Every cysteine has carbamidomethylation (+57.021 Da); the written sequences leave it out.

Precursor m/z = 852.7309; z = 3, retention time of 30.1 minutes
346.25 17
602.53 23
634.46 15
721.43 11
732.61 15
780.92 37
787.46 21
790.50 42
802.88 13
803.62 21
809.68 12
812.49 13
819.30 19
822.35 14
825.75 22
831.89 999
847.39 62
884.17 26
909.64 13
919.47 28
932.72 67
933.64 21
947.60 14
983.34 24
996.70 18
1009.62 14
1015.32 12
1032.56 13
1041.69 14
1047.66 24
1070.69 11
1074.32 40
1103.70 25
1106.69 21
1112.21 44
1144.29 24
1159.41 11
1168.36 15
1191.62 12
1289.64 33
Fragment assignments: y16 2+ = 884.17, y20 2+ = 1144.29, b6 = 790.50, b7 = 919.47, b8 = 1032.56, b9 = 1103.70, b11 = 1289.64, b13 2+ = 780.92, y17-H2O 2+ = 932.72
Leading candidate: IREEFDELAADRDQM[Oxidation]FVEGGGR
Match probability: 0.99
Formula: C107H166N32O39S; Theoretical neutral mass: 2555.1711 Da; Matched intensity: 16%; Bonds covered: 7 of 21; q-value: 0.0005; Residues the ladder does not order: I1-R2, E3-D6, A10-D11, R12-D13, Q14-R22

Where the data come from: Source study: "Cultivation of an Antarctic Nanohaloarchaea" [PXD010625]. Recorded for this sample: run type: fraction series; organism: Candidatus Nanohaloarchaeum antarcticus with Halorubrum lacusprofundi (enrichment co-culture); material: cells (whole cell protein extract); extract: SDS-PAGE gel slice, in-gel trypsin digest; fraction: gel slice below 52 kDa. Peptides were generated by digestion with trypsin. Acquired on Orbitrap Fusion Lumos. Expect fragment mass errors of up to 0.5 m/z.